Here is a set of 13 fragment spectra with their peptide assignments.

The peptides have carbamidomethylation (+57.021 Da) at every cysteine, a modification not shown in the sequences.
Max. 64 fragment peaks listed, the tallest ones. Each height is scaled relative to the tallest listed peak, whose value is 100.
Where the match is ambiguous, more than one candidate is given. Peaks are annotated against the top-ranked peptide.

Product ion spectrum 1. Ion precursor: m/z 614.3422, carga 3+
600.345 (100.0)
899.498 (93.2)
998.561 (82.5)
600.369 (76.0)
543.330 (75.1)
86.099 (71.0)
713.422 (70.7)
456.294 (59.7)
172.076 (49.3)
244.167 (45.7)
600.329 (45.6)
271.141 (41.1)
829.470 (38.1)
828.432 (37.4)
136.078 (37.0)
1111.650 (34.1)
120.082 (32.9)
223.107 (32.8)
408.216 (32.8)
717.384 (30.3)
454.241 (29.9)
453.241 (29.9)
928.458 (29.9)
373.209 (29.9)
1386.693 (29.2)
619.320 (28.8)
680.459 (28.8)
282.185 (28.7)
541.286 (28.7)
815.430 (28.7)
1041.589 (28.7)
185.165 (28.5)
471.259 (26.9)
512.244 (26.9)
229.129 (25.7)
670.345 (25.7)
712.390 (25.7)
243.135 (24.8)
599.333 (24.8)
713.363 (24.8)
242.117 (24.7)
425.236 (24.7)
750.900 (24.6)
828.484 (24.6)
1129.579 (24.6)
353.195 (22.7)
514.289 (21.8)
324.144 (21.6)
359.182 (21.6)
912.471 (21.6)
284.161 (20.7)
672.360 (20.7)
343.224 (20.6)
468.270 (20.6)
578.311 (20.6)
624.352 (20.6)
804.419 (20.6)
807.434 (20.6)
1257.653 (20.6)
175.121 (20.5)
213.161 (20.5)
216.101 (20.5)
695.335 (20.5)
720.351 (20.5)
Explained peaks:
  175.121 y1
  456.294 y4
  543.330 y5
  600.345 y6
  713.422 y7
  899.498 y9
  998.561 y10
  1111.650 y11
  271.141 b3
  471.259 b5
  229.129 y2-NH3
  453.241 b5-H2O
  282.185 int(PLA)
  373.209 int(LSTA)
Hits:
1. GNVSLSTAIVADLGSPLAR: confident
Cleavages seen: 10 of 18

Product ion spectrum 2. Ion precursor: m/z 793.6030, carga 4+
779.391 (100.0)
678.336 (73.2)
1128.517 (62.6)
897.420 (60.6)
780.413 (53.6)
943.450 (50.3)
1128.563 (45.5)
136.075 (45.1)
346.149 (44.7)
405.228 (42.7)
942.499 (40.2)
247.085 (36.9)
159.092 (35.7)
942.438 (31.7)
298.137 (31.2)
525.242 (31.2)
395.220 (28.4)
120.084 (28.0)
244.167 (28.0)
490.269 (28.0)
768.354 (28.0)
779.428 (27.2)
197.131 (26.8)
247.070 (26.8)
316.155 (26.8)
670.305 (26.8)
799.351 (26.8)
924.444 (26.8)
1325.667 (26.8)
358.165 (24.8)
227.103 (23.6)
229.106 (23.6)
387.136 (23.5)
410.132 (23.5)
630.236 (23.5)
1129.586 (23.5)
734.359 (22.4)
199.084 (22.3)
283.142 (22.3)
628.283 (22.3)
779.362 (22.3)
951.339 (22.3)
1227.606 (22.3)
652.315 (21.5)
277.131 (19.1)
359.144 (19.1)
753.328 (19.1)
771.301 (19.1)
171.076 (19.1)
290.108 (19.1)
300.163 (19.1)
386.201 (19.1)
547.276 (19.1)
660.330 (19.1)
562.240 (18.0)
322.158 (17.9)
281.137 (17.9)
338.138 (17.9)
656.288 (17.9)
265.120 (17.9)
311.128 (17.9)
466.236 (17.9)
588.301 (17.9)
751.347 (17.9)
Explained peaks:
  490.269 y4
  678.336 y6
  779.391 y7
  942.438 y8
  1128.517 y9
  1227.606 y10
  247.070 b2
  346.149 b3
  656.288 b5
  897.420 b7
  386.201 y3-NH3
  660.330 y6-H2O
  924.444 y8-H2O
  751.347 b6-H2O
  628.283 a5
  387.136 int(PEC)
  136.075 imm Y
  159.092 imm W
Hits:
1. MDVFYLQPECSSSTDSPVWYTSTSLDR: probable
Cleavages seen: 10 of 26

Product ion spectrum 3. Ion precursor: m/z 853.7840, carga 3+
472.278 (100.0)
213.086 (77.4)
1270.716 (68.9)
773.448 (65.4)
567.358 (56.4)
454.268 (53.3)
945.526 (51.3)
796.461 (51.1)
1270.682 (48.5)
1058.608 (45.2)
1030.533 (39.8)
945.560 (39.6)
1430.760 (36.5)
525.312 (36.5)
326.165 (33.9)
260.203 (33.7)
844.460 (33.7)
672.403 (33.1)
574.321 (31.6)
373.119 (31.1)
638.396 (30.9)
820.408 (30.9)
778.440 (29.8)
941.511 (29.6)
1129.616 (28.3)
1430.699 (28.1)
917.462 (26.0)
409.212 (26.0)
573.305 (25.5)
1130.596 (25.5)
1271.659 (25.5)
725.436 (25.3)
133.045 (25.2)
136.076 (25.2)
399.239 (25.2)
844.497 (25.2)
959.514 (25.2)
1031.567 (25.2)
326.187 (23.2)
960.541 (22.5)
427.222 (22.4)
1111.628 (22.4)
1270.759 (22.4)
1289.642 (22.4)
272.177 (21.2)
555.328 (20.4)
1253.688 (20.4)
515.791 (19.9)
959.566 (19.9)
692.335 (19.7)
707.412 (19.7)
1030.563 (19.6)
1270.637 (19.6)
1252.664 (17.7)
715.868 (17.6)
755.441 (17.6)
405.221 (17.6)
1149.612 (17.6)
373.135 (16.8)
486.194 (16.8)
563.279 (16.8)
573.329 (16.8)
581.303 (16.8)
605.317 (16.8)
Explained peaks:
  472.278 y4
  573.329 y5
  672.403 y6
  773.448 y7
  945.526 y9
  1058.608 y10
  1270.682 y12
  1430.699 y13
  715.868 y13++
  525.312 b6
  638.396 b7
  796.461 b9
  959.514 b10
  1030.563 b11
  1129.616 b12
  1289.642 b13
  454.268 y4-H2O
  755.441 y7-H2O
  1252.664 y12-H2O
  707.412 b8-H2O
  778.440 b9-H2O
  941.511 b10-H2O
  1111.628 b12-H2O
  1271.659 b13-H2O
  213.086 int(PD)
  373.119 int(CPD)
  427.222 int(PDIT)
  133.045 imm C(cam)
  136.076 imm Y
  1031.567 b11 M+1
Hits:
1. APGSLVISAYAVCPDITATVTPDLK: confident
Cleavages seen: 13 of 24

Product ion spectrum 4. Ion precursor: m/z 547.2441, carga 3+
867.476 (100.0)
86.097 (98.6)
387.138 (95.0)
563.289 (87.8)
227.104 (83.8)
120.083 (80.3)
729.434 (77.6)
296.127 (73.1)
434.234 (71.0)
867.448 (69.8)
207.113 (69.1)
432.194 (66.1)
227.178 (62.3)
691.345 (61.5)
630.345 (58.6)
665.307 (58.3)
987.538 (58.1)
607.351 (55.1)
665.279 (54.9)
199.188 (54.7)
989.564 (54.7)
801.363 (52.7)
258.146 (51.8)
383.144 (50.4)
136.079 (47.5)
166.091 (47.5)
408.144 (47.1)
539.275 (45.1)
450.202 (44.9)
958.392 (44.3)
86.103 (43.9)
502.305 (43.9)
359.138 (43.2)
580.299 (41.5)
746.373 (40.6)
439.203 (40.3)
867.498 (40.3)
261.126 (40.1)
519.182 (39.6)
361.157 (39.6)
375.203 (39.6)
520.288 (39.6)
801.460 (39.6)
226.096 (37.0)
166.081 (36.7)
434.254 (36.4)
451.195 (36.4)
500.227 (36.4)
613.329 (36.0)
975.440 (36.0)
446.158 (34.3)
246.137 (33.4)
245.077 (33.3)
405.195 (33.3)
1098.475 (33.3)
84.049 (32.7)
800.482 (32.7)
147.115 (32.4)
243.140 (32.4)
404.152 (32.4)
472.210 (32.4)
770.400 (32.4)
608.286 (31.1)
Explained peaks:
  166.091 y1
  439.203 y3
  665.307 y5
  227.178 b2
  801.363 b7
  975.440 b9
  539.275 b5-H2O
  958.392 b9-NH3
  86.097 imm L/I
  120.083 imm F
Hits:
1. ILENSEDSSPECLF: probable
Cleavages seen: 5 of 13

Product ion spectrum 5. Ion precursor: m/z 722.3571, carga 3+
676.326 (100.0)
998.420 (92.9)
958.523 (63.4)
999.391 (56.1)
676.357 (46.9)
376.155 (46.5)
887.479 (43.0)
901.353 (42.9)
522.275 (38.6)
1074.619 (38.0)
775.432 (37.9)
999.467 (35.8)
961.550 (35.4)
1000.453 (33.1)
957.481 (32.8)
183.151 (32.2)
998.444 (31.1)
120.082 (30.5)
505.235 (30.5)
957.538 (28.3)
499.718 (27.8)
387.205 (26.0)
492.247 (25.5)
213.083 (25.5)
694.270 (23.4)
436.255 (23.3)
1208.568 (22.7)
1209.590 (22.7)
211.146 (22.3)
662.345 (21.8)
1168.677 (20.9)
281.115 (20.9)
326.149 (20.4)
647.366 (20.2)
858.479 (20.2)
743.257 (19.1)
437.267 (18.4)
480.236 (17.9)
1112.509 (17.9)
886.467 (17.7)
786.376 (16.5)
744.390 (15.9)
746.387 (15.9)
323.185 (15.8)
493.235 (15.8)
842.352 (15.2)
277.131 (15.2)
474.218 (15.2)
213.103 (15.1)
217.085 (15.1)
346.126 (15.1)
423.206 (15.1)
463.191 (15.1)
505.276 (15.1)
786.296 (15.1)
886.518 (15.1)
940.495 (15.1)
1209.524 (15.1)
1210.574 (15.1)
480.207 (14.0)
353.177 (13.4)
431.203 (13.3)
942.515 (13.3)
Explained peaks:
  901.353 y7
  998.420 y8
  499.718 y8++
  1208.568 y10
  326.149 b4
  423.206 b5
  522.275 b6
  676.357 b8
  886.467 b10
  957.538 b11
  474.218 y4-H2O
  505.235 b6-NH3
  940.495 b11-NH3
  346.126 int(SEE)
  376.155 int(PDY)
Hits:
1. GPGNPVPGPLAPLPDYMSEEK: probable
Cleavages seen: 8 of 20

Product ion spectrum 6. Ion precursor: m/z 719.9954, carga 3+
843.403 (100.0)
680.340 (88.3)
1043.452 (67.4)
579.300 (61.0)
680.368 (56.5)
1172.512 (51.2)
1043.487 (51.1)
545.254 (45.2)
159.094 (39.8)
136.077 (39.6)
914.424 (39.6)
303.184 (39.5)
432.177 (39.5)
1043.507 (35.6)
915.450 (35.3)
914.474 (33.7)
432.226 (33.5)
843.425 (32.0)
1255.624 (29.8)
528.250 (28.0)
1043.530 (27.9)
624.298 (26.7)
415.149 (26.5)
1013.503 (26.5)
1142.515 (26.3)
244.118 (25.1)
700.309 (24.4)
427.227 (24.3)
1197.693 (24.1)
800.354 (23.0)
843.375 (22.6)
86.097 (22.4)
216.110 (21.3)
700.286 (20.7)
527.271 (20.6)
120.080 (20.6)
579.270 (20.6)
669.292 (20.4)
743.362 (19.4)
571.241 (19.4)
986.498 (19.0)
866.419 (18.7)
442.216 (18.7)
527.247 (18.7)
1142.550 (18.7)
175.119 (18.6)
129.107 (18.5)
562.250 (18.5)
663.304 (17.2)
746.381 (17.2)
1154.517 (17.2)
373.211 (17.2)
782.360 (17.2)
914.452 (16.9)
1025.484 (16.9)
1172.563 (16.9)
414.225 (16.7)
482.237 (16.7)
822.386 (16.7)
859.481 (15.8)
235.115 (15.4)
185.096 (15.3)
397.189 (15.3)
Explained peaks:
  175.119 y1
  432.226 y4
  680.340 y6
  843.403 y7
  914.424 y8
  1043.487 y9
  1172.512 y10
  432.177 b4
  545.254 b5
  743.362 b7
  663.304 y6-NH3
  1025.484 y9-H2O
  1154.517 y10-H2O
  415.149 b4-NH3
  527.247 b5-H2O
  624.298 b6-H2O
  782.360 b8-H2O
  86.097 imm L/I
  120.080 imm F
  136.077 imm Y
  159.094 imm W
Hits:
1. QSTDLPTGWEEAYTFEGAR: confident
Cleavages seen: 10 of 18

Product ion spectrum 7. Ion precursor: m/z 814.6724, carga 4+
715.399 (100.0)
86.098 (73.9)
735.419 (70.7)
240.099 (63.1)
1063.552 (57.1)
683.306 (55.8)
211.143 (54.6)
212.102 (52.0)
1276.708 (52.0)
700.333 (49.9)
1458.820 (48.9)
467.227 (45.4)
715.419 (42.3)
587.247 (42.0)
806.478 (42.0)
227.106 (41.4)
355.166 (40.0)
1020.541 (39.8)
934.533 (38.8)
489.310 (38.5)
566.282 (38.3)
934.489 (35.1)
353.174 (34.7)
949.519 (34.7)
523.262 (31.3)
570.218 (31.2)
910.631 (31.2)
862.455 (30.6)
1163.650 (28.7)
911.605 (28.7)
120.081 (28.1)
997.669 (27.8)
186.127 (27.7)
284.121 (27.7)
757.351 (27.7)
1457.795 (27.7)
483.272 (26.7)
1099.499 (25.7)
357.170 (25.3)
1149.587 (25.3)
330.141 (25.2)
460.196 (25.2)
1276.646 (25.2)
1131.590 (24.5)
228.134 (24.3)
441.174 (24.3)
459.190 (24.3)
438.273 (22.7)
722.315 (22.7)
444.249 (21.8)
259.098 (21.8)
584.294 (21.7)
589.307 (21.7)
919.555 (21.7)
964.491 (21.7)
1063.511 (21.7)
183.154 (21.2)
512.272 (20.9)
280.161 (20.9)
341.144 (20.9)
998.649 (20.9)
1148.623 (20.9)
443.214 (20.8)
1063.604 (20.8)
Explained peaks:
  489.310 y5
  715.399 y7
  862.455 y8
  1020.541 y10
  1457.795 y14
  459.190 b4
  587.247 b5
  700.333 b6
  757.351 b7
  1131.590 y11-NH3
  566.282 y11-NH3++
  240.099 b2-H2O
  441.174 b4-H2O
  570.218 b5-NH3
  683.306 b6-NH3
  228.134 int(GGI)
  330.141 int(SNQ)
  355.166 int(PEGA)
  438.273 int(PLVQ)
  86.098 imm L/I
  120.081 imm F
Hits:
1. QESNQIGPEGGILSSTTVPLVQASFPEGALTK: probable
Cleavages seen: 9 of 31

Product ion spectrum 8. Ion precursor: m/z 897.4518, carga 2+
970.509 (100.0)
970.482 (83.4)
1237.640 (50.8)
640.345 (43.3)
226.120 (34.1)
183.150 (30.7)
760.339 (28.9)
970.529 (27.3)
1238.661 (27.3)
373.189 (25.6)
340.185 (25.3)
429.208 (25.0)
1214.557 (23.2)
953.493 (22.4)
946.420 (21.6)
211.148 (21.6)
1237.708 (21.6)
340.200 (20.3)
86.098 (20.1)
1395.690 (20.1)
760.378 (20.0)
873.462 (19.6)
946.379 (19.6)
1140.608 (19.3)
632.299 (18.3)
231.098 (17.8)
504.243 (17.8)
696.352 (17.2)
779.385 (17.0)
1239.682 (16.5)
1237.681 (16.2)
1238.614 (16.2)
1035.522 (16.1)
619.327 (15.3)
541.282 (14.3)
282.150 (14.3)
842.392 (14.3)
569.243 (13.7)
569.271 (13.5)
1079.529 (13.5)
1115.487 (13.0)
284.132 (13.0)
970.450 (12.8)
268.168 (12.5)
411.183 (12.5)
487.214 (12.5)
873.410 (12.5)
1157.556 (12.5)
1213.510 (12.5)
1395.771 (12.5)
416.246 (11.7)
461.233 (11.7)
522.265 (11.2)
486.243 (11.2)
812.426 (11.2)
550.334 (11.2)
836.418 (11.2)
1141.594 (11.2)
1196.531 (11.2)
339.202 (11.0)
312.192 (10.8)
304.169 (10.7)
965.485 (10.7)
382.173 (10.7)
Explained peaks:
  522.265 y5
  1237.640 y11
  619.327 y11++
  429.208 b3
  812.426 b6
  1141.594 b9
  504.243 y5-H2O
  696.352 b5-NH3
  86.098 imm L/I
Hits:
1. ELWQRVSLEMATFSP: probable
Cleavages seen: 5 of 14

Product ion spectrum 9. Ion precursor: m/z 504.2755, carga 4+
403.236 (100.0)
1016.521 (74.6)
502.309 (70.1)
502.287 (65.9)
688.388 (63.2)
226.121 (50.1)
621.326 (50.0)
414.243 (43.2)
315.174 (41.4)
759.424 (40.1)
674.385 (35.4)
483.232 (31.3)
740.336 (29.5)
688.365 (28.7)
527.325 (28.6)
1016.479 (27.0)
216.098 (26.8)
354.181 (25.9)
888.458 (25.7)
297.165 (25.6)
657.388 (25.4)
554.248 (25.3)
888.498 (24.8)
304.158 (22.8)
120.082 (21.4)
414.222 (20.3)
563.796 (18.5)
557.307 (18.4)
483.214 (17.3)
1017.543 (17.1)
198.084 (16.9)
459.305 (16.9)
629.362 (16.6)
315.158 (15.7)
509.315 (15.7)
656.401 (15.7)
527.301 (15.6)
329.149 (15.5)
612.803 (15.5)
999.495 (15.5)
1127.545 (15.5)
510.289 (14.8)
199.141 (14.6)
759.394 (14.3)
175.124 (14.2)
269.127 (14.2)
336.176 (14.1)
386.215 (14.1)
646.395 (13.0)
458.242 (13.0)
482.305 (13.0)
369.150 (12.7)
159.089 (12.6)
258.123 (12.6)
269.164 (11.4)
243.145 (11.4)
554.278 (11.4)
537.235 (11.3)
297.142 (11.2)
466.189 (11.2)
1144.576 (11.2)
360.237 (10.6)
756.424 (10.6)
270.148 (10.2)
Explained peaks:
  304.158 y2
  403.236 y3
  502.309 y4
  688.388 y5
  759.424 y6
  888.458 y7
  1016.521 y8
  1144.576 y9
  621.326 y10++
  216.098 b2
  315.174 b3
  414.243 b4
  527.325 b5
  674.385 b6
  243.145 y4-NH3++
  336.176 y5-NH3++
  999.495 y8-NH3
  1127.545 y9-NH3
  563.796 y9-H2O++
  612.803 y10-NH3++
  198.084 b2-H2O
  509.315 b5-H2O
  510.289 b5-NH3
  756.424 b7-NH3
  646.395 a6
  226.121 int(PQ)
  258.123 int(AW)
  329.149 int(QEA)
  354.181 int(PQQ)
  740.336 int(PQQEAW)
  120.082 imm F
  159.089 imm W
Hits:
1. NTVVLFVPQQEAWVVER: confident
Cleavages seen: 14 of 16

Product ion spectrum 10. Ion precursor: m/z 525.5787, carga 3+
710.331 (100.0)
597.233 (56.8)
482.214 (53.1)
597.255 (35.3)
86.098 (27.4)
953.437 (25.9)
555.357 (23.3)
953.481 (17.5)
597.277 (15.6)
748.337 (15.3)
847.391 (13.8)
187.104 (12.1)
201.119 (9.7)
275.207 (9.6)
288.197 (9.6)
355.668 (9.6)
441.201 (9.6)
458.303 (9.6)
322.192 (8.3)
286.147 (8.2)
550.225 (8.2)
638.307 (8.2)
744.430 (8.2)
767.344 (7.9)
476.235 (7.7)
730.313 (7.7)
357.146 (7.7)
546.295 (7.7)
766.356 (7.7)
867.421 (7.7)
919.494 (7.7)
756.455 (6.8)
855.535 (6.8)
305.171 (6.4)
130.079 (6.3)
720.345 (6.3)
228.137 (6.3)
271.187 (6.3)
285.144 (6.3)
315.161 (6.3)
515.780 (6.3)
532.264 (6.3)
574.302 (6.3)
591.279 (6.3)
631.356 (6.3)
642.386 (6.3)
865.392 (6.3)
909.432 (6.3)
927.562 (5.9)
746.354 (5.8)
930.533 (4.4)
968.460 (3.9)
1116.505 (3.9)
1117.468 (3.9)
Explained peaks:
  322.192 y2
  482.214 y3
  597.255 y4
  710.331 y5
  355.668 y5++
  953.437 y8
  1116.505 y9
  865.392 b9
  441.201 b5-H2O
  748.337 b8-H2O
  847.391 b9-H2O
  86.098 imm L/I
Hits:
1. AGQTTYSGVIDCFR: probable
Cleavages seen: 6 of 13

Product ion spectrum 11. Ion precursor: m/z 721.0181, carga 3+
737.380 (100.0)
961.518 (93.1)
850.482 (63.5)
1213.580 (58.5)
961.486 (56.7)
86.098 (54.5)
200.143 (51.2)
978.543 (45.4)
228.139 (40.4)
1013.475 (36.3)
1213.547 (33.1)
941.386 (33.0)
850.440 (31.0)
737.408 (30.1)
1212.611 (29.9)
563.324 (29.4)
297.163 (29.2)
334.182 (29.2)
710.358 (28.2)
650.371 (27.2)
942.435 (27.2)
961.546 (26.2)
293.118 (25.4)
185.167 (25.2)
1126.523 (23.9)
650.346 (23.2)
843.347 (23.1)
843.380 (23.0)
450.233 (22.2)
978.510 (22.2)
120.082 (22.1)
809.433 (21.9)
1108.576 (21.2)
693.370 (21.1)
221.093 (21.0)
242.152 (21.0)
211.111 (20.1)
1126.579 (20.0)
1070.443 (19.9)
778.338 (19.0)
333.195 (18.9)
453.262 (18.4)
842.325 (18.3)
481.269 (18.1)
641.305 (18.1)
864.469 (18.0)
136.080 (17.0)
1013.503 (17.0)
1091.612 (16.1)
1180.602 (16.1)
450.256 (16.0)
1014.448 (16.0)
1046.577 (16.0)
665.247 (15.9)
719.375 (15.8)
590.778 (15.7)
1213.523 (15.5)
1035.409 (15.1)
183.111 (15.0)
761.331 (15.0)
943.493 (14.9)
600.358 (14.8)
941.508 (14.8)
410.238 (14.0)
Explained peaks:
  450.233 y4
  563.324 y5
  650.346 y6
  737.380 y7
  978.510 y9
  1091.612 y10
  665.247 b6
  778.338 b7
  941.386 b8
  1070.443 b9
  719.375 y7-H2O
  961.486 y9-NH3
  86.098 imm L/I
Hits:
1. TNGDNYLYEIQLSSITSSR: confident
Cleavages seen: 9 of 18

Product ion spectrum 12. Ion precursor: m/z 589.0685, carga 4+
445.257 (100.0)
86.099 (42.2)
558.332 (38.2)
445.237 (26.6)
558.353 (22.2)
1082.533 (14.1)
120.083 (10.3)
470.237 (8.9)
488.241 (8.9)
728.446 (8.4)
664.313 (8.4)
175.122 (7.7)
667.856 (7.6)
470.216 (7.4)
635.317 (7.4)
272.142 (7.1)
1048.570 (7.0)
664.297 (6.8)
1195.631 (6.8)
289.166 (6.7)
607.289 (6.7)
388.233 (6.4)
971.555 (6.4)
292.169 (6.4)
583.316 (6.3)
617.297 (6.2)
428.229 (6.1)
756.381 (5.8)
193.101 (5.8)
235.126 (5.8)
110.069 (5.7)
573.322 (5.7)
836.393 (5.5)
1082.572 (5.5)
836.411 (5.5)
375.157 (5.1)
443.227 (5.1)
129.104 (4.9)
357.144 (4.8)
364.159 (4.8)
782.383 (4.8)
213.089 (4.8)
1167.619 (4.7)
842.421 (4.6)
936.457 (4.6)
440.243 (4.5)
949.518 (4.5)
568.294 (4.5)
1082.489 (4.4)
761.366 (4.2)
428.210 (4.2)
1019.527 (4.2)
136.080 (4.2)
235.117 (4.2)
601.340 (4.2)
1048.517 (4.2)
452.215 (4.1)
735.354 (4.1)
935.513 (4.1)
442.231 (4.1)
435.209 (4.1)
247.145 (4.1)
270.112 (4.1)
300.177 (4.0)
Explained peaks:
  175.122 y1
  289.166 y2
  388.233 y3
  445.257 y4
  558.332 y5
  728.446 y7
  971.555 y10
  667.856 y13++
  1048.570 y20++
  488.241 b5
  1019.527 b10
  272.142 y2-NH3
  428.229 y4-NH3
  470.216 b5-H2O
  583.316 b6-H2O
  247.145 int(FV)
  375.157 int(SGET)
  607.289 int(PHEATA)
  86.099 imm L/I
  110.069 imm H
  120.083 imm F
Hits:
1. ISGETIFVTAPHEATAGIIGVNR: probable
Cleavages seen: 10 of 22

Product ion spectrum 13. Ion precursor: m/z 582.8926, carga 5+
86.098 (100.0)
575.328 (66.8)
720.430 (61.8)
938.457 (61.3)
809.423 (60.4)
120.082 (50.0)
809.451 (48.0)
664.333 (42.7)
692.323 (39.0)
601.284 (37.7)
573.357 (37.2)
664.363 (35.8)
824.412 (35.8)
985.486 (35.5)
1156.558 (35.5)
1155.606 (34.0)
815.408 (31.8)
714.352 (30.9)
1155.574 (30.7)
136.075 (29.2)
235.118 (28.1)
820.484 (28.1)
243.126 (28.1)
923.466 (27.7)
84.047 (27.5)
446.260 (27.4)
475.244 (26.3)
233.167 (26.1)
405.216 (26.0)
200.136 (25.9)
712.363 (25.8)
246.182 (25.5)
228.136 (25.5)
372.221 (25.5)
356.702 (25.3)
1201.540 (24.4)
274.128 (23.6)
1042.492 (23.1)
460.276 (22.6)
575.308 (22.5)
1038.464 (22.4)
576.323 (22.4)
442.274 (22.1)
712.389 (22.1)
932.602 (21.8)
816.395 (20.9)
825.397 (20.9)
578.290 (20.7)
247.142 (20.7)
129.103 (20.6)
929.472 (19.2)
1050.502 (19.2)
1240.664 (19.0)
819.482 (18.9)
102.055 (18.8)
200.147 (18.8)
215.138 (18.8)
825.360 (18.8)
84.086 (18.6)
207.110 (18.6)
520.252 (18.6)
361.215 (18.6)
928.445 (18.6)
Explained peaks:
  575.308 y5
  712.363 y6
  809.423 y7
  405.216 y7++
  923.466 y8
  1201.540 y10
  601.284 y10++
  228.136 b2
  1155.574 b10
  578.290 b10++
  692.323 y12-NH3++
  928.445 b16-NH3++
  1042.492 b18-H2O++
  200.136 a2
  86.098 imm L/I
  102.055 imm E
  136.075 imm Y
Hits:
1. LNQSQREELGLIEQAYDNPHEALSR: probable
Cleavages seen: 7 of 24

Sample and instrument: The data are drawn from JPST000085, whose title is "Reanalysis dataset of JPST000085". Taxon: Homo sapiens. iPSC (585A1) protein digest analysed without prefractionation on a 2-m monolithic silica C18 capillary column, TripleTOF 5600; searched with ProteinPilot, X!Tandem and Comet against UniProt/Swiss-Prot human, 1% FDR. The protease here was trypsin. Instrument for these spectra: TripleTOF 5600.